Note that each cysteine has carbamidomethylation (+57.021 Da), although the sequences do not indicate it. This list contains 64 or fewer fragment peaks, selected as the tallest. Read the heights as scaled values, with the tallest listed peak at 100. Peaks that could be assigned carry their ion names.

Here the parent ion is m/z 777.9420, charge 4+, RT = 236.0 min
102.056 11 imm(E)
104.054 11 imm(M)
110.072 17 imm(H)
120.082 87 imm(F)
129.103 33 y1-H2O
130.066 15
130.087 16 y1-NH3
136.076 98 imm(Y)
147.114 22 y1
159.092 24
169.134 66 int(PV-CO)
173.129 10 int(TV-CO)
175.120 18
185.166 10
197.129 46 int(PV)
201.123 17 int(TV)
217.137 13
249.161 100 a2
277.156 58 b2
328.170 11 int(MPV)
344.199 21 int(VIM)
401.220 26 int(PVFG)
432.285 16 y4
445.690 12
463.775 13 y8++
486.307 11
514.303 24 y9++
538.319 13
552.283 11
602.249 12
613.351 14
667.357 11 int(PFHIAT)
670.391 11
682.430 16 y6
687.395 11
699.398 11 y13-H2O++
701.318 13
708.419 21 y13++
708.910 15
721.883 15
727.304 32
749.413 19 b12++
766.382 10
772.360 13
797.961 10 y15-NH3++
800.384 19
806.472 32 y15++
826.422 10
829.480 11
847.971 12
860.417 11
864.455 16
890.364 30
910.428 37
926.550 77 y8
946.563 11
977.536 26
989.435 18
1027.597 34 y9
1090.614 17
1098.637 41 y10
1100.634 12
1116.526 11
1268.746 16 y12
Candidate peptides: {"IYIDKKYETVIMPVFGIATPFHIATIK": "90%"}
Theoretical neutral mass: 3107.7133 Da | Precursor error: +8.2 ppm | Explained intensity: 66% | Backbone bonds with an ion: 10 of 26 | From protein: FACT complex subunit SPT16 (SUPT16H, Q9Y5B9) | Position in protein: 529-555 | Organism: Homo sapiens

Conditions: Taxon: Homo sapiens. Sample conditions: material: cell line; strain: OVCA433. The digest was prepared with trypsin. Ions fragmented via HCD.